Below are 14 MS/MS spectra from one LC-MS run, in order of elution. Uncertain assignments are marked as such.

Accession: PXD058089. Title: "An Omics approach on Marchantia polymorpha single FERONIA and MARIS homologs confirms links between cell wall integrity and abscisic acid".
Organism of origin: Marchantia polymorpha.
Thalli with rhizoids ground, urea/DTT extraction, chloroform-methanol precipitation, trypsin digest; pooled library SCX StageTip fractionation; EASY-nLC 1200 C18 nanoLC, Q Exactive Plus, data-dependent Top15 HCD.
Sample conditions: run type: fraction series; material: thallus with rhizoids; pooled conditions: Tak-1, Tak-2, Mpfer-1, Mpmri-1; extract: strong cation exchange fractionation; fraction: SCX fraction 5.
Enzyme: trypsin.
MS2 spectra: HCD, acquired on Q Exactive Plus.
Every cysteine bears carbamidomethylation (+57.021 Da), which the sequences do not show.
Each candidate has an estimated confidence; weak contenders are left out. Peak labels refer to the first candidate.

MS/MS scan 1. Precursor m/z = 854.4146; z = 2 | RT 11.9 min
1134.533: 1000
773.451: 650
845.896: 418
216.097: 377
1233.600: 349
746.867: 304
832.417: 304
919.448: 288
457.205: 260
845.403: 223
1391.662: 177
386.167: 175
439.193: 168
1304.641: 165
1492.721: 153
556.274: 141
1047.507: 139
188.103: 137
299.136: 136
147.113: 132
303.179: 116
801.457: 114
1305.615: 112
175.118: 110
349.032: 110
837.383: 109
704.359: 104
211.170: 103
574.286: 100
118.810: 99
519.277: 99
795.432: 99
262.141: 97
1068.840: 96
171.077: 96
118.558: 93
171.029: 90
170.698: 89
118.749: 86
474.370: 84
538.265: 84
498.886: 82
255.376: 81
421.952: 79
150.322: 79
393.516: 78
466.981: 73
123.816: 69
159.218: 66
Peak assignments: 147.113 [y1 +K], 262.141 [y2 +D], 519.277 [y4 +KE], 704.359 [y6 +AN], 832.417 [y8 +GA], 919.448 [y9 +S], 1047.507 [y10 +Q], 1134.533 [y11 +S], 1233.600 [y12 +V], 1304.641 [y13 +A], 1391.662 [y14 +S], 1492.721 [y15 +T], 746.867 [y15²⁺], 216.097 [b2 +NT], 574.286 [b6], 299.136 [b3-H2O], 386.167 [b4-H2O], 457.205 [b5-H2O], 556.274 [b6-H2O], 188.103 [a2], 845.403 [parent-H2O²⁺], 845.896 [parent-NH3²⁺]
Proposed peptide: NTTSAVSQSGAANKEDK (0.99)
Calculated monoisotopic mass: 1706.8071 Da
Protein: CCR4-NOT transcription complex subunit 1-like (AXG93_4421s1330, A0A176WFJ4)
Precursor neutral mass: 1706.815 Da

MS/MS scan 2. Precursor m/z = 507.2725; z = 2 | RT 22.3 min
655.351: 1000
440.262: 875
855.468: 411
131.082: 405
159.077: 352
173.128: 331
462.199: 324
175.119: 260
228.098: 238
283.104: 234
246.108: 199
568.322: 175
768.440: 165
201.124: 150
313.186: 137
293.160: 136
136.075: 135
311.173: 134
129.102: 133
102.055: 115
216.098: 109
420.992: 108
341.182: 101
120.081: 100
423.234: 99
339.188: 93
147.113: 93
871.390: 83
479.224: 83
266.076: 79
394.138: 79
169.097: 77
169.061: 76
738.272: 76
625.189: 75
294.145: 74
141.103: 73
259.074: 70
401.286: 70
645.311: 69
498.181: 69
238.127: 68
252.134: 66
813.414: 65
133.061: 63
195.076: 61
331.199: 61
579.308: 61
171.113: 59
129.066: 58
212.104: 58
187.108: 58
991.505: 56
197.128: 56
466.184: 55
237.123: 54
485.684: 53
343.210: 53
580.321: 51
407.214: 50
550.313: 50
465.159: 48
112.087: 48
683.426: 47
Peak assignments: 175.119 [y1 +R], 343.210 [y3 +PA], 440.262 [y4 +P], 568.322 [y5 +Q], 655.351 [y6 +S], 768.440 [y7 +I], 855.468 [y8 +S], 159.077 [b2 +SA], 246.108 [b3 +S], 423.234 [y4-NH3], 228.098 [b3-H2O], 341.182 [b4-H2O], 131.082 [a2], 141.103 [internal PA-CO], 169.097 [internal PA], 173.128 [internal SI-CO], 201.124 [internal SI], 216.098 [internal SQ], 112.087 [imm. R-NH3]
Proposed peptide: SASISQPPAR (0.99)
Calculated monoisotopic mass: 1012.5302 Da
Precursor neutral mass: 1012.530 Da

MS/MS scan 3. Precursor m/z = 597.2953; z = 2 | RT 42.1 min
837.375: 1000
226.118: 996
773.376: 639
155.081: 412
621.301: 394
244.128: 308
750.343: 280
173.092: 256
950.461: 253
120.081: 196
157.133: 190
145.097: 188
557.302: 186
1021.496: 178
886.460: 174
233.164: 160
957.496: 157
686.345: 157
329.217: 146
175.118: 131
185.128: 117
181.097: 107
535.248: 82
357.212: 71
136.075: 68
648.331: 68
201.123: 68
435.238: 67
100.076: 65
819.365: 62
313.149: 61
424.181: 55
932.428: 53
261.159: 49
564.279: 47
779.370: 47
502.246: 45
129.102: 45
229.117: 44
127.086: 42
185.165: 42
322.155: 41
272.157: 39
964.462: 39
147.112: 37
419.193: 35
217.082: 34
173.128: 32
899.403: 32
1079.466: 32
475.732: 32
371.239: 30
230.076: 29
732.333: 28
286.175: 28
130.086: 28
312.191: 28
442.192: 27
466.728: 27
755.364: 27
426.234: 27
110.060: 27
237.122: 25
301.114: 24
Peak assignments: 175.118 [y1 +R], 322.155 [y2 +M(ox)], 435.238 [y3 +L], 564.279 [y4 +E], 621.301 [y5 +G], 750.343 [y6 +E], 837.375 [y7 +S], 419.193 [y7²⁺], 950.461 [y8 +L], 475.732 [y8²⁺], 1021.496 [y9 +A], 173.092 [b2 +AT], 244.128 [b3 +A], 357.212 [b4 +L], 371.239 [y3-CH4SO], 557.302 [y5-CH4SO], 686.345 [y6-CH4SO], 732.333 [y6-H2O], 773.376 [y7-CH4SO], 819.365 [y7-H2O], 886.460 [y8-CH4SO], 466.728 [y8-H2O²⁺], 957.496 [y9-CH4SO], 502.246 [y9-H2O²⁺], 155.081 [b2-H2O], 226.118 [b3-H2O], 426.234 [b5-H2O], 145.097 [a2], 329.217 [a4], 157.133 [internal AL-CO], 173.128 [internal LS-CO], 185.128 [internal AL], 201.123 [internal LS], 217.082 [internal SE], 272.157 [internal ALS], 286.175 [internal TAL]
Proposed peptide: ATALSEGELM(ox)R (0.99)
Calculated monoisotopic mass: 1192.5758 Da
Protein: Phospholipase A-2-activating protein (AXG93_1587s1290, A0A176WP14)
Precursor neutral mass: 1192.576 Da

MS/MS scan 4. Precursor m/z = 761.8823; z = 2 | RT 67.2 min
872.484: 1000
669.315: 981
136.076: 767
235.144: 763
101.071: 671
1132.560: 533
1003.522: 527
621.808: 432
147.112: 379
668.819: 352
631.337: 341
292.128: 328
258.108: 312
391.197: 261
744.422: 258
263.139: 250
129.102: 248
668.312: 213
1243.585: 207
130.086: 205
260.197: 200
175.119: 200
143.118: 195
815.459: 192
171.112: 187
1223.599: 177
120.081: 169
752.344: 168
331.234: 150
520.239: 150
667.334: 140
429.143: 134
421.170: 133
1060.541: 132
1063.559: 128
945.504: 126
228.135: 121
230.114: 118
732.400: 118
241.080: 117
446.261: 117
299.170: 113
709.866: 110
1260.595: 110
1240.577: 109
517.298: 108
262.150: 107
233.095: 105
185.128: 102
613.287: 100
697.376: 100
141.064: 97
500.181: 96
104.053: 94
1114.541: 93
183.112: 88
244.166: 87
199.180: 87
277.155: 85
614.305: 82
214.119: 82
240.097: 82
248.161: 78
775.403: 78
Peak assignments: 147.112 [y1 +K], 260.197 [y2 +I], 331.234 [y3 +A], 446.261 [y4 +D], 517.298 [y5 +A], 631.337 [y6 +N], 744.422 [y7 +I], 815.459 [y8 +A], 872.484 [y9 +G], 1003.522 [y10 +M], 1132.560 [y11 +E], 263.139 [b2 +VY], 391.197 [b3 +Q], 520.239 [b4 +E], 129.102 [y1-H2O], 130.086 [y1-NH3], 1243.585 [y12-NH3], 621.808 [y12-H2O²⁺], 235.144 [a2], 185.128 [internal AI], 228.135 [internal IN], 230.114 [internal QE-CO], 240.097 [internal QE-H2O], 258.108 [internal QE], 292.128 [internal YQ], 299.170 [internal AIN], 421.170 [internal YQE], 101.071 [imm. Q], 104.053 [imm. M], 136.076 [imm. Y]
Proposed peptide: VYQEMGAINADAIK (0.99)
Calculated monoisotopic mass: 1521.7497 Da
Protein: Flotillin-like (AXG93_2189s1440, A0A176WQW6)
Precursor neutral mass: 1521.750 Da

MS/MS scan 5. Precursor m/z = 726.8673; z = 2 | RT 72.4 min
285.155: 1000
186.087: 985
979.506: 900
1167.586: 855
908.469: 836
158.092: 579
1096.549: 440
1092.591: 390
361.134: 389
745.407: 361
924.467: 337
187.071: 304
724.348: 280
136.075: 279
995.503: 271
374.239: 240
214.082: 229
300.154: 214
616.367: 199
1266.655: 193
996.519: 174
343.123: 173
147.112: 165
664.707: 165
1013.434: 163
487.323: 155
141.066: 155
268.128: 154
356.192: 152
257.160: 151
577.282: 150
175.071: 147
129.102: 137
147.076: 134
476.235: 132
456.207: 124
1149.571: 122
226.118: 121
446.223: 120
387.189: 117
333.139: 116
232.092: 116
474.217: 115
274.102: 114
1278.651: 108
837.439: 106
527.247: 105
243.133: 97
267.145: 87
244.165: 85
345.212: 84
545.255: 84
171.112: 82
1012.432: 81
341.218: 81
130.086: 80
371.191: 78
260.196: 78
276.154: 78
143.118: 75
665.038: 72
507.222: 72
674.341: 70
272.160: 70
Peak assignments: 147.112 [y1 +K], 260.196 [y2 +L], 374.239 [y3 +N], 487.323 [y4 +I], 616.367 [y5 +E], 745.407 [y6 +E], 908.469 [y7 +Y], 979.506 [y8 +A], 1092.591 [y9 +L], 1278.651 [y11 +GE], 175.071 [b2 +SS], 232.092 [b3 +G], 361.134 [b4 +E], 474.217 [b5 +L], 545.255 [b6 +A], 129.102 [y1-H2O], 130.086 [y1-NH3], 446.223 [y7-NH3²⁺], 674.341 [y12-H2O²⁺], 214.082 [b3-H2O], 343.123 [b4-H2O], 456.207 [b5-H2O], 527.247 [b6-H2O], 147.076 [a2], 333.139 [a4], 274.102 [internal SGE], 300.154 [internal GEL], 341.218 [internal INL], 371.191 [internal GELA], 387.189 [internal SGEL], 136.075 [imm. Y]
Proposed peptide: SSGELAYEEINLK (0.99)
Calculated monoisotopic mass: 1451.7144 Da
Precursor neutral mass: 1451.720 Da
Apparently also in the isolation window: NAVATASIFTAEEK, 2+, precursor 726.37. Ions: 186.087 [b2], 276.154 [y2], 285.155 [b3], 356.192 [b4], 476.235 [y4], 577.282 [y5], 724.348 [y6], 924.467 [y8], 995.503 [y9], 1096.549 [y10], 1167.586 [y11], 1266.655 [y12]

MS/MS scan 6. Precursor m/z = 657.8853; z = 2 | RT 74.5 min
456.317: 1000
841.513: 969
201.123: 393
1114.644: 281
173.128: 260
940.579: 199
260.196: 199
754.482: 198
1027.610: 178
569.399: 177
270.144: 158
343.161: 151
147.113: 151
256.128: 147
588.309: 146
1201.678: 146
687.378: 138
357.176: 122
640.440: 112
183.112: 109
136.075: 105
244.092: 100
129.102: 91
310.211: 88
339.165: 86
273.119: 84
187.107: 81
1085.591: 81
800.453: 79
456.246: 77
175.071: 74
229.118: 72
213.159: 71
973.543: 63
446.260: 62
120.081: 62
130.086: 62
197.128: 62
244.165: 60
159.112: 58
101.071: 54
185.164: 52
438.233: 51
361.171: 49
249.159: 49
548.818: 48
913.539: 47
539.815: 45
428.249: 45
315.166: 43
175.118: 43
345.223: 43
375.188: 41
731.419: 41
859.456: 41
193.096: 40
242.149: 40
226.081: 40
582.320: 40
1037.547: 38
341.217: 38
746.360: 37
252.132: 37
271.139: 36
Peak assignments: 147.113 [y1 +K], 260.196 [y2 +L], 456.317 [y4 +PV], 569.399 [y5 +L], 640.440 [y6 +A], 754.482 [y7 +N], 841.513 [y8 +S], 940.579 [y9 +V], 1027.610 [y10 +S], 1114.644 [y11 +S], 1201.678 [y12 +S], 201.123 [b2 +LS], 375.188 [b4 +SS], 746.360 [b8], 859.456 [b9 +L], 129.102 [y1-H2O], 130.086 [y1-NH3], 548.818 [y11-H2O²⁺], 183.112 [b2-H2O], 270.144 [b3-H2O], 357.176 [b4-H2O], 456.246 [b5-H2O], 173.128 [a2], 159.112 [internal SV-CO], 175.071 [internal SS], 185.164 [internal VL-CO], 187.107 [internal SV], 197.128 [internal PV], 213.159 [internal VL], 273.119 [internal SNA], 310.211 [internal LPV], 361.171 [internal SSSV]
Proposed peptide: LSSSVSNALPVLK (0.99)
Calculated monoisotopic mass: 1313.7555 Da
Protein: VPS37 C-terminal domain-containing protein (AXG93_1860s1100, A0A176VG58)
Precursor neutral mass: 1313.756 Da
Apparently also in the isolation window: VEGDLLVGADGIR, 2+, precursor 657.36. Ions: 175.118 [y1], 229.118 [b2], 345.223 [y3], 588.309 [y6], 687.378 [y7], 913.539 [y9], 1085.591 [y11]

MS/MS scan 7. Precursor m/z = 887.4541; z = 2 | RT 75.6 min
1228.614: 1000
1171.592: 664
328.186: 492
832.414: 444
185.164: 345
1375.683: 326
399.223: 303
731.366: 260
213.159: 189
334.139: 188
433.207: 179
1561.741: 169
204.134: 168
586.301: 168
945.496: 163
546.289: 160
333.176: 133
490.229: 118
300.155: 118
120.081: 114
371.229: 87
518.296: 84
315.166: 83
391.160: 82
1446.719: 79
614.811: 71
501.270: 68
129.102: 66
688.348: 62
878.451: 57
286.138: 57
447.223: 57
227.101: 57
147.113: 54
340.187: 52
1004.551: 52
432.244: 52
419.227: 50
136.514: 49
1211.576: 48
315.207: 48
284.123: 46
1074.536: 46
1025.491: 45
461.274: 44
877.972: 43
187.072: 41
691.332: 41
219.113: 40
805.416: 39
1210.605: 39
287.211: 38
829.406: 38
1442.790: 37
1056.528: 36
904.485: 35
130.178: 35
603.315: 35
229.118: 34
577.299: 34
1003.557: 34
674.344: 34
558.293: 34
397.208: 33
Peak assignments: 147.113 [y1 +K], 204.134 [y2 +G], 333.176 [y3 +E], 432.244 [y4 +V], 674.344 [y6 +QN], 731.366 [y7 +G], 832.414 [y8 +T], 945.496 [y9 +I], 1074.536 [y10 +E], 1171.592 [y11 +P], 586.301 [y11²⁺], 614.811 [y12²⁺ +G], 1375.683 [y13 +F], 688.348 [y13²⁺], 1446.719 [y14 +A], 1561.741 [y15 +D], 213.159 [b2 +VI], 328.186 [b3 +D], 399.223 [b4 +A], 546.289 [b5 +F], 603.315 [b6 +G], 829.406 [b8 +PE], 1228.614 [b12], 129.102 [y1-H2O], 315.166 [y3-H2O], 1056.528 [y10-H2O], 577.299 [y11-H2O²⁺], 1210.605 [b12-H2O], 185.164 [a2], 371.229 [a4], 518.296 [a5], 878.451 [parent-H2O²⁺], 187.072 [internal DA], 219.113 [internal AF], 227.101 [internal PE], 229.118 [internal ID], 284.123 [internal GPE], 286.138 [internal VEG], 300.155 [internal IDA], 334.139 [internal DAF], 340.187 [internal PEI], 391.160 [internal DAFG], 397.208 [internal GPEI], 447.223 [internal IDAF], 120.081 [imm. F]
Proposed peptide: VIDAFGPEITGQNVEGK (0.99)
Calculated monoisotopic mass: 1772.8945 Da
Protein: PsbP C-terminal domain-containing protein (AXG93_4689s1060, A0A176WLW7)
Precursor neutral mass: 1772.894 Da

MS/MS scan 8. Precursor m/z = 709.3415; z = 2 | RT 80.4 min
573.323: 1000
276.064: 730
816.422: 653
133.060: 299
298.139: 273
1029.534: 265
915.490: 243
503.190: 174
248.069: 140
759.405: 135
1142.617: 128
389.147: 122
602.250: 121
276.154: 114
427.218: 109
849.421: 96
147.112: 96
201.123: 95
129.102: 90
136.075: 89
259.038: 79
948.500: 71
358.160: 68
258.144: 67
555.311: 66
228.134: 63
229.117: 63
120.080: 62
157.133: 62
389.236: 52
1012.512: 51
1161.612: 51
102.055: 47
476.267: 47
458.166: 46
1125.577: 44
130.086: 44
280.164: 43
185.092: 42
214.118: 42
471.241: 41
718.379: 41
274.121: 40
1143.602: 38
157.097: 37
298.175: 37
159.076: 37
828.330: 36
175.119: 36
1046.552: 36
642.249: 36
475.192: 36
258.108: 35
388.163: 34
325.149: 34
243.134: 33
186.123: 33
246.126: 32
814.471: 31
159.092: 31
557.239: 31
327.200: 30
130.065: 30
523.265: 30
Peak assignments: 147.112 [y1 +K], 276.154 [y2 +E], 389.236 [y3 +I], 476.267 [y4 +S], 573.323 [y5 +P], 759.405 [y6 +W], 816.422 [y7 +G], 915.490 [y8 +V], 1029.534 [y9 +N], 1142.617 [y10 +L], 276.064 [b2 +DC], 389.147 [b3 +L], 503.190 [b4 +N], 129.102 [y1-H2O], 130.086 [y1-NH3], 258.144 [y2-H2O], 555.311 [y5-H2O], 1012.512 [y9-NH3], 642.249 [b6-NH3], 828.330 [b7-NH3], 248.069 [a2], 475.192 [a4], 157.097 [internal VG], 185.092 [internal PS], 186.123 [internal NV-CO], 201.123 [internal SI], 214.118 [internal NV], 228.134 [internal LN], 243.134 [internal IE], 246.126 [internal CL-CO], 274.121 [internal CL], 280.164 [internal PSI-H2O], 298.175 [internal PSI], 327.200 [internal LNV], 388.163 [internal CLN], 427.218 [internal PSIE], 102.055 [imm. E], 159.092 [imm. W]
Proposed peptide: DCLNVGWPSIEK (0.99)
Calculated monoisotopic mass: 1416.6708 Da
Protein: Caffeoyl-CoA O-methyltransferase (AXG93_3114s1110, A0A176W836)
Precursor neutral mass: 1416.668 Da

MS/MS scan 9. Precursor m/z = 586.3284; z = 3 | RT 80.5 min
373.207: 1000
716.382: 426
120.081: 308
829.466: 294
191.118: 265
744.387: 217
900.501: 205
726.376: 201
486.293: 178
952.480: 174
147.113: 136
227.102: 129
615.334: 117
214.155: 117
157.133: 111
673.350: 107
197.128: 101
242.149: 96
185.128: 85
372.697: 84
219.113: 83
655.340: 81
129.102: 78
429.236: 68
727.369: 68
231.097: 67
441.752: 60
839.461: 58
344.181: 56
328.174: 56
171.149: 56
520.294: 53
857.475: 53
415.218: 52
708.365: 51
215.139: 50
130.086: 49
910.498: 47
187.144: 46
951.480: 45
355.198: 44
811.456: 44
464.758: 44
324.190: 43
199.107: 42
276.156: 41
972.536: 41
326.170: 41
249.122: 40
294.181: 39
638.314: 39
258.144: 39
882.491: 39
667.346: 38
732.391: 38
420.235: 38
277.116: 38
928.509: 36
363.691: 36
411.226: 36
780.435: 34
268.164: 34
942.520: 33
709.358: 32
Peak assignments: 147.113 [y1 +K], 276.156 [y2 +E], 373.207 [y3 +P], 486.293 [y4 +I], 615.334 [y5 +E], 716.382 [y6 +T], 829.466 [y7 +L], 900.501 [y8 +A], 242.149 [b2 +QI], 673.350 [b7], 744.387 [b8 +A], 857.475 [b9 +L], 928.509 [b10 +A], 129.102 [y1-H2O], 130.086 [y1-NH3], 258.144 [y2-H2O], 355.198 [y3-H2O], 811.456 [y7-H2O], 882.491 [y8-H2O], 441.752 [y8-H2O²⁺], 324.190 [b3-NH3], 411.226 [b4-NH3], 655.340 [b7-H2O], 726.376 [b8-H2O], 839.461 [b9-H2O], 910.498 [b10-H2O], 214.155 [a2], 157.133 [internal AL-CO], 185.128 [internal AL], 187.144 [internal LT-CO], 197.128 [internal LT-H2O], 199.107 [internal PE-CO], 215.139 [internal LT], 227.102 [internal PE], 231.097 [internal TE], 326.170 [internal LTE-H2O], 344.181 [internal LTE], 415.218 [internal ALTE]
Proposed peptide: QIVSSTGALALTEIPEK (0.99)
Calculated monoisotopic mass: 1755.9618 Da
Protein: Dihydrolipoyl dehydrogenase (AXG93_2015s1160, A0A176W2X0)
Precursor neutral mass: 1755.963 Da

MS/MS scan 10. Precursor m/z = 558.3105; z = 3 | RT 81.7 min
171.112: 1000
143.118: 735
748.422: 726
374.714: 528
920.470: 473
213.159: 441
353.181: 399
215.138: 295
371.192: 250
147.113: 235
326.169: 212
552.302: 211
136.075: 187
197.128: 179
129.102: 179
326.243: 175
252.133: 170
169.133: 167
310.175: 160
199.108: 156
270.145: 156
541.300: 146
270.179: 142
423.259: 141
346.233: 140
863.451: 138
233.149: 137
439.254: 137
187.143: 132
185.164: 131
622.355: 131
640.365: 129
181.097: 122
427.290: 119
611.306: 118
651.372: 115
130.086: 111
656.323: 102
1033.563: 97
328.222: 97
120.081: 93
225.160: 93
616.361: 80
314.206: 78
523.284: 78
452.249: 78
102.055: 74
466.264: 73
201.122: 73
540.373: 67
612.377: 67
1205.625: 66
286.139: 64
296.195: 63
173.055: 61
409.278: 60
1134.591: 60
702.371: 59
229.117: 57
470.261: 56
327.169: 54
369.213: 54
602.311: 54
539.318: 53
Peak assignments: 147.113 [y1 +K], 310.175 [y2 +Y], 423.259 [y3 +L], 552.302 [y4 +E], 651.372 [y5 +V], 748.422 [y6 +P], 374.714 [y6²⁺], 863.451 [y7 +D], 920.470 [y8 +G], 1033.563 [y9 +I], 1134.591 [y10 +T], 702.371 [y13²⁺ +PTA], 171.112 [b2 +AV], 270.179 [b3 +V], 539.318 [b6 +PTA], 640.365 [b7 +T], 129.102 [y1-H2O], 130.086 [y1-NH3], 622.355 [b7-H2O], 143.118 [a2], 169.133 [internal VP-CO], 173.055 [internal GD], 181.097 [internal PT-H2O], 187.143 [internal TI-CO], 197.128 [internal VP], 199.108 [internal PT], 201.122 [internal VE-CO], 215.138 [internal TI], 229.117 [internal VE], 252.133 [internal PTA-H2O], 270.145 [internal PTA], 286.139 [internal IGD], 296.195 [internal VVP], 326.169 [internal PVE], 369.213 [internal VPTA], 371.192 [internal PTAT], 439.254 [internal PVEL], 541.300 [internal PTATIG], 102.055 [imm. E], 136.075 [imm. Y]
Proposed peptide: AVVPTATIGDPVELYK (0.99)
Calculated monoisotopic mass: 1671.9083 Da
Precursor neutral mass: 1671.910 Da

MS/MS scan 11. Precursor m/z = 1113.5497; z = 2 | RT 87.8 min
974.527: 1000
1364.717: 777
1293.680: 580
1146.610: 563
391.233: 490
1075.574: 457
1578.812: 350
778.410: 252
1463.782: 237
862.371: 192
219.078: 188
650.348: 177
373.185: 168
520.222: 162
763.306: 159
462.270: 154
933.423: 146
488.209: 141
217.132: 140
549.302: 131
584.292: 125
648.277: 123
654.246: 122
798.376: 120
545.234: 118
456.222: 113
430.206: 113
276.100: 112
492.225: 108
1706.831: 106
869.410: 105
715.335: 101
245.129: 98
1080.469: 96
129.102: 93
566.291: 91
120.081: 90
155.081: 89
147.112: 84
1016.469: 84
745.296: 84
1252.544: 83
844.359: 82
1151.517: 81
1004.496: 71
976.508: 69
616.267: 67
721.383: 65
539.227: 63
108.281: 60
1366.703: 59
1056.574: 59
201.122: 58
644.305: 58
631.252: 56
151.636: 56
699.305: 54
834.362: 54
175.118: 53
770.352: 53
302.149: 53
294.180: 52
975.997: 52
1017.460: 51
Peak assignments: 147.112 [y1 +K], 294.180 [y2 +F], 391.233 [y3 +P], 462.270 [y4 +A], 549.302 [y5 +S], 650.348 [y6 +T], 721.383 [y7 +A], 778.410 [y8 +G], 974.527 [y10 +PV], 1075.574 [y11 +T], 1146.610 [y12 +A], 1293.680 [y13 +F], 1364.717 [y14 +A], 1463.782 [y15 +V], 1578.812 [y16 +D], 975.997 [y19²⁺ +PFQ], 1004.496 [y20²⁺ +G], 219.078 [b2 +M(ox)A], 276.100 [b3 +G], 520.222 [b5 +PF], 648.277 [b6 +Q], 763.306 [b7 +D], 862.371 [b8 +V], 1080.469 [b10 +AF], 1151.517 [b11 +A], 129.102 [y1-H2O], 155.081 [b2-CH4SO], 456.222 [b5-CH4SO], 631.252 [b6-NH3], 699.305 [b7-CH4SO], 745.296 [b7-H2O], 798.376 [b8-CH4SO], 844.359 [b8-H2O], 869.410 [b9-CH4SO], 492.225 [a5], 217.132 [internal PF-CO], 245.129 [internal PF], 302.149 [internal GPF], 373.185 [internal PFQ], 430.206 [internal GPFQ], 488.209 [internal PFQD], 120.081 [imm. F]
Proposed peptide: M(ox)AGPFQDVAFATPVGATSAPFK (0.99)
Calculated monoisotopic mass: 2225.0827 Da
Protein: Peptidyl-prolyl cis-trans isomerase (AXG93_1502s1110, A0A176WEJ2)
Precursor neutral mass: 2225.085 Da

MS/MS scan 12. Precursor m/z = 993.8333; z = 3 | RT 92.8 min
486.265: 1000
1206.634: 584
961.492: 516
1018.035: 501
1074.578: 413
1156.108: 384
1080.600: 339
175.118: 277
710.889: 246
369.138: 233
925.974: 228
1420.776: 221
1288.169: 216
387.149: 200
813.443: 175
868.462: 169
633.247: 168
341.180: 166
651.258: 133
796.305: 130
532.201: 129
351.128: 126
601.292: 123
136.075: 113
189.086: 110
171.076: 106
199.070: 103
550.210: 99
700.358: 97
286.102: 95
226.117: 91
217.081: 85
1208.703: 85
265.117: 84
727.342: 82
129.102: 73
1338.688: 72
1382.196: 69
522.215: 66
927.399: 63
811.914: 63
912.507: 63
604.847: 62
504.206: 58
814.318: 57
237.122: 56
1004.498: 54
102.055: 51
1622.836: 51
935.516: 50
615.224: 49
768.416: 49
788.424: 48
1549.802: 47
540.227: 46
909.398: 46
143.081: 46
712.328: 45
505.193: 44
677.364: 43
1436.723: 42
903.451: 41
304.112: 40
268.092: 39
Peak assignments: 175.118 [y1 +R], 486.265 [y4 +PVD], 601.292 [y5 +D], 700.358 [y6 +V], 813.443 [y7 +L], 912.507 [y8 +V], 1080.600 [y10 +PA], 1208.703 [y11 +K], 604.847 [y11²⁺], 1420.776 [y13 +PD], 710.889 [y13²⁺], 1622.836 [y15 +SD], 811.914 [y15²⁺], 868.462 [y16²⁺ +L], 925.974 [y17²⁺ +D], 961.492 [y18²⁺ +A], 1018.035 [y19²⁺ +L], 1074.578 [y20²⁺ +L], 1156.108 [y21²⁺ +Y], 1206.634 [y22²⁺ +T], 1288.169 [y23²⁺ +Y], 1338.688 [y24²⁺ +T], 1382.196 [y25²⁺ +S], 217.081 [b2 +ES], 304.112 [b3 +S], 199.070 [b2-H2O], 286.102 [b3-H2O], 387.149 [b4-H2O], 550.210 [b5-H2O], 651.258 [b6-H2O], 814.318 [b7-H2O], 927.399 [b8-H2O], 102.055 [a1], 189.086 [a2], 237.122 [internal TY-CO], 265.117 [internal TY], 341.180 [internal PDK], 136.075 [imm. Y]
Proposed peptide: ESSTYTYLLADLSDPDKPAVLVDPVDR (0.99)
Calculated monoisotopic mass: 2978.4761 Da
Protein: persulfide dioxygenase (Mp_1g25920, A0AAF6AUB9)
Precursor neutral mass: 2978.478 Da

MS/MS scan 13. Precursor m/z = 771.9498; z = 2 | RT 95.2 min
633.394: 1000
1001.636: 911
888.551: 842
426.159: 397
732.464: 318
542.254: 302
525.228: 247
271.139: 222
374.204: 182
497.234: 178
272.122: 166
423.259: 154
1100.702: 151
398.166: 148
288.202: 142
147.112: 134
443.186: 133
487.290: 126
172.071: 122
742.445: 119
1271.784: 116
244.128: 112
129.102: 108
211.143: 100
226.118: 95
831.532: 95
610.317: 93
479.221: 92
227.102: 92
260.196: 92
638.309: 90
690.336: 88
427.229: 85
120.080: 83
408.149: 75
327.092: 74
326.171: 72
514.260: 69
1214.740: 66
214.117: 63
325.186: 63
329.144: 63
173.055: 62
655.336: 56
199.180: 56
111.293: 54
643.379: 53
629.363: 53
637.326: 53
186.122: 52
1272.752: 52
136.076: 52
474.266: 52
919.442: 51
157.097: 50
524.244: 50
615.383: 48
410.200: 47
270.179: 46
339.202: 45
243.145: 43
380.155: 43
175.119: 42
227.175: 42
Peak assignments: 147.112 [y1 +K], 260.196 [y2 +L], 423.259 [y3 +Y], 633.394 [y5 +PL], 732.464 [y6 +V], 831.532 [y7 +V], 888.551 [y8 +G], 1001.636 [y9 +L], 1100.702 [y10 +V], 1214.740 [y11 +N], 173.055 [b2 +DG], 272.122 [b3 +V], 329.144 [b4 +G], 443.186 [b5 +N], 542.254 [b6 +V], 655.336 [b7 +L], 129.102 [y1-H2O], 426.159 [b5-NH3], 524.244 [b6-H2O], 525.228 [b6-NH3], 637.326 [b7-H2O], 638.309 [b7-NH3], 244.128 [a3], 514.260 [a6], 157.097 [internal GV], 172.071 [internal GN], 186.122 [internal NV-CO], 211.143 [internal PL], 214.117 [internal NV], 270.179 [internal VLG], 271.139 [internal VGN], 374.204 [internal PLY], 487.290 [internal PLYL], 136.076 [imm. Y]
Proposed peptide: DGVGNVLGVVPLYLK (0.99)
Calculated monoisotopic mass: 1541.8817 Da
Precursor neutral mass: 1541.885 Da

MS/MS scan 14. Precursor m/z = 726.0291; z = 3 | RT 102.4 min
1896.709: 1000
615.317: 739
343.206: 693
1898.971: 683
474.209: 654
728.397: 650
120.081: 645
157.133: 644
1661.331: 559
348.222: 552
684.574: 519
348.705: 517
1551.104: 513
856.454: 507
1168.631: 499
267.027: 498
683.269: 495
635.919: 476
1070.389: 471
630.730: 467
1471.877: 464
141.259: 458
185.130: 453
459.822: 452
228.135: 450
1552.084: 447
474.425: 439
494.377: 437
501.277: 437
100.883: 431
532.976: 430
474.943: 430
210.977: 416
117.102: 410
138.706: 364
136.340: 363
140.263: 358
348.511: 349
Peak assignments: 343.206 [y3 +PAR], 501.277 [y5 +SA], 728.397 [y7 +IN], 856.454 [y8 +Q], 185.130 [b2 +AI], 615.317 [b6], 157.133 [a2]
Proposed peptide: AIMIADAM(ox)ETGTVQINSAPAR (0.55); or AIM(ox)IADAMETGTVQINSAPAR (0.30)
The peaks do not settle the modification site.
Precursor neutral mass: 2175.065 Da